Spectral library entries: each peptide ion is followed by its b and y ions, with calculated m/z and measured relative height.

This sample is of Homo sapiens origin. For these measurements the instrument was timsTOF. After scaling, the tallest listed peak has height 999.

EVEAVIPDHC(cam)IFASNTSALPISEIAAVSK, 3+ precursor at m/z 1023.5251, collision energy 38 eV
234.145	131	y2+
333.213	125	y3+
358.161	107	b3+
404.250	98	y4+
429.198	146	b4+
475.287	116	y5+
507.795	454	y10++
528.266	216	b5+
564.337	215	y11++
588.372	68	y6+
599.856	95	y12++
632.306	69	b11++
641.350	283	b6+
643.372	34	y13++
693.896	24	y14++
705.840	82	b12++
717.414	53	y7+
738.403	31	b7+
741.358	217	b13++
750.917	52	y15++
784.874	99	b14++
794.433	122	y16++
804.446	55	y8+
829.952	65	y17++
841.896	179	b15++
853.430	24	b8+
892.420	367	b16++
903.486	166	y18++
917.530	97	y9+
935.936	219	b17++
971.454	407	b18++
1014.583	999	y10+
1027.996	762	b19++
1040.043	40	y20++
1076.523	58	b20++
1127.667	290	y11+
1133.065	78	b21++
1150.520	60	b10+
1176.581	36	b22++
1198.704	129	y12+
1214.612	115	y23++
1263.604	38	b11+
1271.155	61	y24++
1285.736	199	y13+
1297.644	32	b24++
1320.689	49	y25++
1333.162	47	b25++
1356.207	61	y26++
1368.681	66	b26++
1386.784	45	y14+
1410.672	52	b12+
1418.215	34	b27++
1420.729	83	y27++
1481.709	48	b13+
1500.827	26	y15+
1568.741	46	b14+
1587.859	67	y16+
1658.896	40	y17+

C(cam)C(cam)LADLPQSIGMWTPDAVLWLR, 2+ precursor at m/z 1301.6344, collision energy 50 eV
474.282	470	y3+
620.217	999	b5+
686.435	514	y5+
733.301	919	b6+
757.472	420	y6+
969.552	470	y8+
1070.599	449	y9+
1158.528	224	b10+
1256.679	449	y10+
1346.590	528	b12+

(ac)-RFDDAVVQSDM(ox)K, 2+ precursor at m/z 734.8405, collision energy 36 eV
294.148	742	y2+
409.175	442	y3+
496.207	548	y4+
576.241	760	b4+
624.266	610	y5+
647.278	619	b5+
723.334	999	y6+
746.347	804	b6+
822.403	628	y7+
845.415	530	b7+
893.440	530	y8+
973.474	371	b8+
1008.467	619	y9+
1060.506	345	b9+
1175.533	521	b10+

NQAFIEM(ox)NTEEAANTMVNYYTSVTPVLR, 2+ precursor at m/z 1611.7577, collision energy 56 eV
484.324	468	y4+
585.372	999	y5+
771.472	417	y7+
872.520	683	y8+
964.419	506	b8+
1065.467	923	b9+
1194.510	708	b10+
1312.690	379	y11+

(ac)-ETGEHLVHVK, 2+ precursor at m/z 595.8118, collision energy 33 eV
246.181	220	y2+
383.240	531	y3+
459.172	545	b4+
482.309	999	y4+
595.393	326	y5+
596.231	475	b5+
709.315	220	b6+
732.452	305	y6+
808.384	248	b7+
861.494	489	y7+
918.516	425	y8+
945.442	489	b8+
1019.563	198	y9+

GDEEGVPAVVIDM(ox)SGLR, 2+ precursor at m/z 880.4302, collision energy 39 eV
302.098	40	b3+
345.224	39	y3+
431.141	137	b4+
432.257	113	y4+
488.162	190	b5+
579.292	55	y5+
587.231	999	b6+
684.284	37	b7+
694.319	126	y6+
755.321	64	b8+
807.403	129	y7+
854.389	109	b9+
906.471	69	y8+
953.457	41	b10+
1005.540	31	y9+
1066.542	25	b11+
1076.577	52	y10+
1173.630	669	y11+
1181.568	23	b12+
1272.698	34	y12+
1329.719	41	y13+
1415.636	20	b14+
1458.762	28	y14+
1585.741	29	b16+
1587.805	21	y15+

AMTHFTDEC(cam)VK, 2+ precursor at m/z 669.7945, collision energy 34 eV
406.212	256	y3+
441.191	282	b4+
535.254	999	y4+
588.260	589	b5+
650.281	879	y5+
689.308	734	b6+
751.329	478	y6+
804.334	324	b7+
898.398	854	y7+
933.377	299	b8+
1035.456	359	y8+
1093.408	341	b9+
1136.504	572	y9+
1192.476	282	b10+

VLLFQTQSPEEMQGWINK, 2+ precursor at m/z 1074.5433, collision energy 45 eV
213.160	722	b2+
261.156	884	y2+
326.244	953	b3+
374.240	622	y3+
473.312	438	b4+
560.319	684	y4+
601.371	999	b5+
617.341	922	y5+
702.419	722	b6+
745.399	476	y6+
830.477	415	b7+
876.440	254	y7+
917.509	500	b8+
1005.482	323	y8+
1231.578	838	y10+
1272.647	400	b11+
1318.610	461	y11+
1403.688	315	b12+
1446.668	323	y12+
1547.716	346	y13+
1588.768	353	b14+